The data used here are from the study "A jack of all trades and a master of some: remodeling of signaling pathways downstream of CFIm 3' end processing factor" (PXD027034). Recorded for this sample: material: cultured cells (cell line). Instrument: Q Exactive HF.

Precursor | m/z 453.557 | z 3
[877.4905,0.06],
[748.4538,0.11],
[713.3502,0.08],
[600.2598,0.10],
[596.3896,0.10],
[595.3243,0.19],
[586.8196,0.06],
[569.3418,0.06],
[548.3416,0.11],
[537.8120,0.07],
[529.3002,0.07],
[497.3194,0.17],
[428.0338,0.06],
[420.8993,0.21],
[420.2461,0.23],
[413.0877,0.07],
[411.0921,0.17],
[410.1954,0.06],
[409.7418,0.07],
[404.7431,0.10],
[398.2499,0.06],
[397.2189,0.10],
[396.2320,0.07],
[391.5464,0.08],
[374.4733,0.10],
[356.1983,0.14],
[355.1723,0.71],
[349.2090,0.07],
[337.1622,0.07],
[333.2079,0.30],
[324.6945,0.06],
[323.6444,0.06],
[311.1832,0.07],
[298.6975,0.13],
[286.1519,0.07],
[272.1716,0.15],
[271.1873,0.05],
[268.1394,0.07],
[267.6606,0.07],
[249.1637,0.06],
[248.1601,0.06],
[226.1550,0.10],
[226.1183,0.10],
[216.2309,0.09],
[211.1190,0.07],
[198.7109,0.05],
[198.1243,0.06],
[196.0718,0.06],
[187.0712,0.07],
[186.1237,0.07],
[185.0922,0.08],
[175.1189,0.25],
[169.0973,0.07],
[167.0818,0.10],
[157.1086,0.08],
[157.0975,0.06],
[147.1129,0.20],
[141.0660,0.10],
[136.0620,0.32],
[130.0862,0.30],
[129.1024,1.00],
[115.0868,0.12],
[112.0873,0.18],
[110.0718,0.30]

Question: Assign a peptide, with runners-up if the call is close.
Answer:
- ADS(ph)KESLKATTK (95%)

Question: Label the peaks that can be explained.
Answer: y1-H2O 129.1024, y1-NH3 130.0862, y1 147.1129, b2 187.0712, y2 248.1601, y3 349.2090, y4 420.2461, p-H3PO4+++ 420.8993, y10-H3PO4++ 537.8120, y5 548.3416, y11-H3PO4++ 595.3243, b6-H3PO4 600.2598, b7-H3PO4 713.3502, y7 748.4538, y8 877.4905